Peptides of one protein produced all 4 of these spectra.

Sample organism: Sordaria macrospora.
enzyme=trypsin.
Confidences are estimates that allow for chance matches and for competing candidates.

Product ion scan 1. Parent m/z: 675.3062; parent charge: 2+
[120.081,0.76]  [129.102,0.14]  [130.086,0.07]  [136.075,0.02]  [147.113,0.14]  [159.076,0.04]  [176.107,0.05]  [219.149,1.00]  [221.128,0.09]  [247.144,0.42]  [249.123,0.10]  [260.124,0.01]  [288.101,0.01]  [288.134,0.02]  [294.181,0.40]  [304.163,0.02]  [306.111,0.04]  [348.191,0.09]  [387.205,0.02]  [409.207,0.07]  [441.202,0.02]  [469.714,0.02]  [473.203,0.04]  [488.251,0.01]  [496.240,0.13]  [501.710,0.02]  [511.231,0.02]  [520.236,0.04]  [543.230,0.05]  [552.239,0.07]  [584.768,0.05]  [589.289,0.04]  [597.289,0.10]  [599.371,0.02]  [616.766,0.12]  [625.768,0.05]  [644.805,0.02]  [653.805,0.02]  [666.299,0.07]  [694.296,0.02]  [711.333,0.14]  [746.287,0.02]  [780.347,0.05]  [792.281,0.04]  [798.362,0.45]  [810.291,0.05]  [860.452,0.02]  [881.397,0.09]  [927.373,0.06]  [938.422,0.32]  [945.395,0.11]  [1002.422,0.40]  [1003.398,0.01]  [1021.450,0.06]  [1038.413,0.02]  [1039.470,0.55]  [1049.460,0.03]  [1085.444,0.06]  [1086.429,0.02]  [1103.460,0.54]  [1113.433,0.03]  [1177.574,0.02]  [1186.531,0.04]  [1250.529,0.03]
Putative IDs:
1) VFTGM(ox)SNTSDFK (0.99)
Assignments:
[120.081,0.76](immonium F)  [129.102,0.14](y1-H2O)  [130.086,0.07](y1-NH3)  [136.075,0.02](?)  [147.113,0.14](y1)  [159.076,0.04](int(TG))  [176.107,0.05](?)  [219.149,1.00](a2)  [221.128,0.09](int(FT-CO))  [247.144,0.42](b2)  [249.123,0.10](int(FT))  [260.124,0.01](?)  [288.101,0.01](int(TGM(ox)-H2O))  [288.134,0.02](?)  [294.181,0.40](y2)  [304.163,0.02](?)  [306.111,0.04](int(TGM(ox)))  [348.191,0.09](b3)  [387.205,0.02](b4-H2O)  [409.207,0.07](y3)  [441.202,0.02](y8-CH4SO++)  [469.714,0.02](y9-CH4SO++)  [473.203,0.04](y8++)  [488.251,0.01](b5-CH4SO)  [496.240,0.13](y4)  [501.710,0.02](y9++)  [511.231,0.02](?)  [520.236,0.04](?)  [543.230,0.05](y10-H2O++)  [552.239,0.07](b5)  [584.768,0.05](?)  [589.289,0.04](?)  [597.289,0.10](y5)  [599.371,0.02](?)  [616.766,0.12](y11-H2O++)  [625.768,0.05](y11++)  [644.805,0.02](?)  [653.805,0.02](?)  [666.299,0.07](precursor-H2O++)  [694.296,0.02](y6-NH3)  [711.333,0.14](y6)  [746.287,0.02](?)  [780.347,0.05](y7-H2O)  [792.281,0.04](?)  [798.362,0.45](y7)  [810.291,0.05](?)  [860.452,0.02](?)  [881.397,0.09](y8-CH4SO)  [927.373,0.06](y8-H2O)  [938.422,0.32](y9-CH4SO)  [945.395,0.11](y8)  [1002.422,0.40](y9)  [1003.398,0.01](?)  [1021.450,0.06](?)  [1038.413,0.02](b10-H2O)  [1039.470,0.55](y10-CH4SO)  [1049.460,0.03](?)  [1085.444,0.06](y10-H2O)  [1086.429,0.02](y10-NH3)  [1103.460,0.54](y10)  [1113.433,0.03](?)  [1177.574,0.02](?)  [1186.531,0.04](y11-CH4SO)  [1250.529,0.03](y11)

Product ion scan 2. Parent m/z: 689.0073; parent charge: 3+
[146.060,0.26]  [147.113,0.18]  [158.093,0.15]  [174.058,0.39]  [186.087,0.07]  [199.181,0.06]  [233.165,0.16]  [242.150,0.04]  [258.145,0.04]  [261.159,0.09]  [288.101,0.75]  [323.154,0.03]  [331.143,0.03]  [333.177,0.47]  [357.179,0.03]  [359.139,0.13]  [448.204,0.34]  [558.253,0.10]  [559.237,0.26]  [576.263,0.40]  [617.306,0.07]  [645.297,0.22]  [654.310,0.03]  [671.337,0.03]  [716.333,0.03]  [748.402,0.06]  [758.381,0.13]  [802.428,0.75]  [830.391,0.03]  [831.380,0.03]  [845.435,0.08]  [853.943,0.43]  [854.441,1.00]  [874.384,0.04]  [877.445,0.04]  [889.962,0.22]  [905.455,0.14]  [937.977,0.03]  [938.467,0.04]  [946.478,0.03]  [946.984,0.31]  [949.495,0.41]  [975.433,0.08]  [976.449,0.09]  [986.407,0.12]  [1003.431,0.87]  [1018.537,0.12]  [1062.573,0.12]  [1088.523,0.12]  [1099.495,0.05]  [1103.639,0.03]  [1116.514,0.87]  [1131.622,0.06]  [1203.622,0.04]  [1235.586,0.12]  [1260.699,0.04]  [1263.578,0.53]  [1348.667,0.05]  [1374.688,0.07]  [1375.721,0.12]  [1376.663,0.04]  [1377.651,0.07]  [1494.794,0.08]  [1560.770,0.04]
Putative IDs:
1) (ac)-MNAPDRFELFLLQDGEK (0.99)
Assignments:
[146.060,0.26](?)  [147.113,0.18](y1)  [158.093,0.15](int(NA-CO))  [174.058,0.39](b1)  [186.087,0.07](int(NA))  [199.181,0.06](?)  [233.165,0.16](int(LF-CO))  [242.150,0.04](int(LQ))  [258.145,0.04](y2-H2O)  [261.159,0.09](int(LF))  [288.101,0.75](b2)  [323.154,0.03](?)  [331.143,0.03](a3)  [333.177,0.47](y3)  [357.179,0.03](int(LQD))  [359.139,0.13](b3)  [448.204,0.34](y4)  [558.253,0.10](y5-H2O)  [559.237,0.26](y5-NH3)  [576.263,0.40](y5)  [617.306,0.07](?)  [645.297,0.22](int(PDRFE))  [654.310,0.03](?)  [671.337,0.03](y6-H2O)  [716.333,0.03](?)  [748.402,0.06](?)  [758.381,0.13](int(PDRFEL))  [802.428,0.75](y7)  [830.391,0.03](?)  [831.380,0.03](?)  [845.435,0.08](y14-NH3++)  [853.943,0.43](y14++)  [854.441,1.00](?)  [874.384,0.04](b7)  [877.445,0.04](?)  [889.962,0.22](?)  [905.455,0.14](?)  [937.977,0.03](y16-NH3++)  [938.467,0.04](?)  [946.478,0.03](y16++)  [946.984,0.31](?)  [949.495,0.41](y8)  [975.433,0.08](a8)  [976.449,0.09](?)  [986.407,0.12](b8-NH3)  [1003.431,0.87](b8)  [1018.537,0.12](?)  [1062.573,0.12](y9)  [1088.523,0.12](a9)  [1099.495,0.05](b9-NH3)  [1103.639,0.03](?)  [1116.514,0.87](b9)  [1131.622,0.06](?)  [1203.622,0.04](?)  [1235.586,0.12](a10)  [1260.699,0.04](?)  [1263.578,0.53](b10)  [1348.667,0.05](a11)  [1374.688,0.07](?)  [1375.721,0.12](?)  [1376.663,0.04](b11)  [1377.651,0.07](?)  [1494.794,0.08](y12)  [1560.770,0.04](?)

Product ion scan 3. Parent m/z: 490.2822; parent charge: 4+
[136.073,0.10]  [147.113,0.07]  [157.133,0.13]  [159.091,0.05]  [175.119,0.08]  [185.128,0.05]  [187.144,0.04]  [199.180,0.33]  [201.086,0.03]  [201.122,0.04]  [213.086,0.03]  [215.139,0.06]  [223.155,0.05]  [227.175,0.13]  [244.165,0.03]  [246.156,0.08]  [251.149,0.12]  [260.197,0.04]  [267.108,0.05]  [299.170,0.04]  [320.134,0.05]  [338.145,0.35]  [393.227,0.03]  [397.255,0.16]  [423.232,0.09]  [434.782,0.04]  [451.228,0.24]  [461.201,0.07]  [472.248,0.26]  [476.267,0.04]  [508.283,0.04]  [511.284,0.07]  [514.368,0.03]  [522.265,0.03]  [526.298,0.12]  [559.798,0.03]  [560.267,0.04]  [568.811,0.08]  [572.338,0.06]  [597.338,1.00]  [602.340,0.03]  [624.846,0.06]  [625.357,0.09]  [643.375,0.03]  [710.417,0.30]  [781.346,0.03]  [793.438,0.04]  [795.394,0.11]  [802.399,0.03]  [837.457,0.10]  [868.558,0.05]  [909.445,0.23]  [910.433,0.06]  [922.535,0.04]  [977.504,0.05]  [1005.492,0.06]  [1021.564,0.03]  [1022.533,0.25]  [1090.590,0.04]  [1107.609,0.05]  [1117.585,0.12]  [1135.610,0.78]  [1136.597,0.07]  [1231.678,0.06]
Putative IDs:
1) ILKEDHTLANLLAEHLK (0.99)
Assignments:
[136.073,0.10](?)  [147.113,0.07](y1)  [157.133,0.13](int(LA-CO))  [159.091,0.05](?)  [175.119,0.08](?)  [185.128,0.05](int(LA))  [187.144,0.04](int(TL-CO))  [199.180,0.33](a2)  [201.086,0.03](int(AE))  [201.122,0.04](?)  [213.086,0.03](?)  [215.139,0.06](int(TL))  [223.155,0.05](int(HL-CO))  [227.175,0.13](b2)  [244.165,0.03](?)  [246.156,0.08](?)  [251.149,0.12](int(HL))  [260.197,0.04](y2)  [267.108,0.05](int(EH))  [299.170,0.04](y5++)  [320.134,0.05](int(AEH-H2O))  [338.145,0.35](int(AEH))  [393.227,0.03](?)  [397.255,0.16](y3)  [423.232,0.09](int(HTLA))  [434.782,0.04](?)  [451.228,0.24](int(LAEH))  [461.201,0.07](?)  [472.248,0.26](?)  [476.267,0.04](?)  [508.283,0.04](y4-H2O)  [511.284,0.07](b9++)  [514.368,0.03](?)  [522.265,0.03](?)  [526.298,0.12](y4)  [559.798,0.03](b10-NH3++)  [560.267,0.04](?)  [568.811,0.08](?)  [572.338,0.06](?)  [597.338,1.00](y5)  [602.340,0.03](?)  [624.846,0.06](b11++)  [625.357,0.09](?)  [643.375,0.03](?)  [710.417,0.30](y6)  [781.346,0.03](?)  [793.438,0.04](?)  [795.394,0.11](?)  [802.399,0.03](?)  [837.457,0.10](b7)  [868.558,0.05](?)  [909.445,0.23](?)  [910.433,0.06](?)  [922.535,0.04](?)  [977.504,0.05](?)  [1005.492,0.06](?)  [1021.564,0.03](b9)  [1022.533,0.25](?)  [1090.590,0.04](?)  [1107.609,0.05](a10)  [1117.585,0.12](b10-H2O)  [1135.610,0.78](b10)  [1136.597,0.07](?)  [1231.678,0.06](b11-NH3)

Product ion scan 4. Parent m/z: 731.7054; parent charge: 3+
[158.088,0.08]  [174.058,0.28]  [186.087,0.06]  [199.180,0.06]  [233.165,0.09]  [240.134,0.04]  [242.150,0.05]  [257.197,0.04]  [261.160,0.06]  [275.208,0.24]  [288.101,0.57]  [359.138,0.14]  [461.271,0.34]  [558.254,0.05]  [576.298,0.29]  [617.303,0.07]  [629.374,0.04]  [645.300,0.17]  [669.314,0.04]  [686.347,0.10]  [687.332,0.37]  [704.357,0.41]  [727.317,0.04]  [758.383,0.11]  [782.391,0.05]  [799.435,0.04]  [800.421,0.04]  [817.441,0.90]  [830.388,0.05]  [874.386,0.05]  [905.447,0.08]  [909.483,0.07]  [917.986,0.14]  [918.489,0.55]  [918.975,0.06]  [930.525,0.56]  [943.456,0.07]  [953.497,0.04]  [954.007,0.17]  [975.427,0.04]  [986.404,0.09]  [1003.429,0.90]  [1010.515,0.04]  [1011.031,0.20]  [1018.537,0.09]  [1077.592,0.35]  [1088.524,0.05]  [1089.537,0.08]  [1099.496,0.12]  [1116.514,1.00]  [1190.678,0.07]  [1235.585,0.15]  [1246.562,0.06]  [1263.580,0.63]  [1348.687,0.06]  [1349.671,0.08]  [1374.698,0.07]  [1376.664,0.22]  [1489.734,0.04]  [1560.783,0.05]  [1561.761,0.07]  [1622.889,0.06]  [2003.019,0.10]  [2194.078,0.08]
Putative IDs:
1) (ac)-MNAPDRFELFLLQDGEKK (0.99)
Assignments:
[158.088,0.08](?)  [174.058,0.28](b1)  [186.087,0.06](int(NA))  [199.180,0.06](?)  [233.165,0.09](int(LF-CO))  [240.134,0.04](?)  [242.150,0.05](int(LQ))  [257.197,0.04](y2-H2O)  [261.160,0.06](int(LF))  [275.208,0.24](y2)  [288.101,0.57](b2)  [359.138,0.14](b3)  [461.271,0.34](y4)  [558.254,0.05](?)  [576.298,0.29](y5)  [617.303,0.07](?)  [629.374,0.04](?)  [645.300,0.17](int(PDRFE))  [669.314,0.04](?)  [686.347,0.10](y6-H2O)  [687.332,0.37](y6-NH3)  [704.357,0.41](y6)  [727.317,0.04](b6)  [758.383,0.11](int(PDRFEL))  [782.391,0.05](?)  [799.435,0.04](y7-H2O)  [800.421,0.04](y7-NH3)  [817.441,0.90](y7)  [830.388,0.05](?)  [874.386,0.05](b7)  [905.447,0.08](?)  [909.483,0.07](?)  [917.986,0.14](y15++)  [918.489,0.55](?)  [918.975,0.06](?)  [930.525,0.56](y8)  [943.456,0.07](?)  [953.497,0.04](y16++)  [954.007,0.17](?)  [975.427,0.04](a8)  [986.404,0.09](b8-NH3)  [1003.429,0.90](b8)  [1010.515,0.04](?)  [1011.031,0.20](?)  [1018.537,0.09](?)  [1077.592,0.35](y9)  [1088.524,0.05](a9)  [1089.537,0.08](?)  [1099.496,0.12](b9-NH3)  [1116.514,1.00](b9)  [1190.678,0.07](y10)  [1235.585,0.15](a10)  [1246.562,0.06](b10-NH3)  [1263.580,0.63](b10)  [1348.687,0.06](?)  [1349.671,0.08](?)  [1374.698,0.07](?)  [1376.664,0.22](b11)  [1489.734,0.04](?)  [1560.783,0.05](?)  [1561.761,0.07](?)  [1622.889,0.06](y13)  [2003.019,0.10](y17-NH3)  [2194.078,0.08](?)

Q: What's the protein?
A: DNA-directed RNA polymerase RBP11-like dimerisation domain-containing protein (SMACR_02632, A0A8S9A5K0).

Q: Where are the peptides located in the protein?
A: MNAPDRFELFLLQDGEK (1-17), MNAPDRFELFLLQDGEKK (1-18), VFTGMSNTSDFK (23-34), ILKEDHTLANLLAEHLK (35-51).

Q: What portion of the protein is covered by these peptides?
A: Together they cover 47 out of 131 residues (36%).